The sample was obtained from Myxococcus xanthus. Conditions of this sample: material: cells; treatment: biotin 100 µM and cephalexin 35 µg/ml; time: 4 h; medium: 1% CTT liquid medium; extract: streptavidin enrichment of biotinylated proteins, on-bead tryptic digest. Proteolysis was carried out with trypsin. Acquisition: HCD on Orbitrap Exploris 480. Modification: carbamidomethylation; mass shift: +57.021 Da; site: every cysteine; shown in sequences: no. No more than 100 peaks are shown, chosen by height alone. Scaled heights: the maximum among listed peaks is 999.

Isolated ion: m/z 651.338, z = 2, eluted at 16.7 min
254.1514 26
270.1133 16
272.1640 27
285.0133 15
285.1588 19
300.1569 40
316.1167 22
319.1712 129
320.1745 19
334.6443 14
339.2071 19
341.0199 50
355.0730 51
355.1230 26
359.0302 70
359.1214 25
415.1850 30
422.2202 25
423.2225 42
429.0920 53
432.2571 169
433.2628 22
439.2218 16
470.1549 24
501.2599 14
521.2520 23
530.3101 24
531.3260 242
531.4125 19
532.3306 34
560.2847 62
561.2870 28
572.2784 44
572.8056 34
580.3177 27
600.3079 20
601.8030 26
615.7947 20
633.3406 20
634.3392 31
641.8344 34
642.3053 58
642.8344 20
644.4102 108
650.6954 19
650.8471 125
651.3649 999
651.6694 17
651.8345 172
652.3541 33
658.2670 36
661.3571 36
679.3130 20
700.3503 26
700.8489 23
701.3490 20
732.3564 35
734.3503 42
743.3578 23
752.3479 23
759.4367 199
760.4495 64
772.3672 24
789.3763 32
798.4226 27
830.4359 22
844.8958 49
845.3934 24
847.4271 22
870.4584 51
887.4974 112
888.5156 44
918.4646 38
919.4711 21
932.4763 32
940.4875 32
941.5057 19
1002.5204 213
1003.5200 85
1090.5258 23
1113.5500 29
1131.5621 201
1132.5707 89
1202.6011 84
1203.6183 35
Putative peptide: VAEDQDIVLSGR, 0.99
Mods: none | Elemental formula: C54H92N16O21 | Bond coverage: 9 of 11 | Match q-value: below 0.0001
Assignments: 272.16 = a3, 300.16 = b3, 316.12 = internal AED, 319.17 = y3, 320.17 = y3 isotope, 359.12 = internal DQD, 415.19 = b4, 432.26 = y4, 433.26 = y4 isotope, 531.33 = y5, 532.33 = y5 isotope, 601.80 = y11 2+, 644.41 = y6, 658.27 = b6, 759.44 = y7, 870.46 = y8-NH3, 887.50 = y8, 1002.52 = y9, 1003.52 = y9 isotope, 1113.55 = y10-H2O, 1131.56 = y10, 1132.57 = y10 isotope, 1202.60 = y11